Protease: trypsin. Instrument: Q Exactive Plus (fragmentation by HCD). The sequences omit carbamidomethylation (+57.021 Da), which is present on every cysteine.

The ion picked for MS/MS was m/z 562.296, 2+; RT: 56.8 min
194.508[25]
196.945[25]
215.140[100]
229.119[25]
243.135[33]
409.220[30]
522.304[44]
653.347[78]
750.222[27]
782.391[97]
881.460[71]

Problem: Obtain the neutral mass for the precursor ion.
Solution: 1122.577 Da, i.e. (m/z − 1.00728) × 2.

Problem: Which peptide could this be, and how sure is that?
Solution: EIVEMLFSR - 99%

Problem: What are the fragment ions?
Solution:
ion	m/z
a2	215.140
y6	782.391
y5	653.347
y7	881.460
y4	522.304
b2	243.135
y3	409.220
internal VE	229.119

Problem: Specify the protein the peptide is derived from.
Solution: Superkiller complex protein 2 (SKIC2, Q15477), residues 645 to 653.

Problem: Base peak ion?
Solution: m/z 215.140 is due to a2, that is, the first 2 residues (EI), charge 1+, minus CO.

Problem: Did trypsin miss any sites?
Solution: There are none.

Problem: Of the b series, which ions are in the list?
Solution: b2.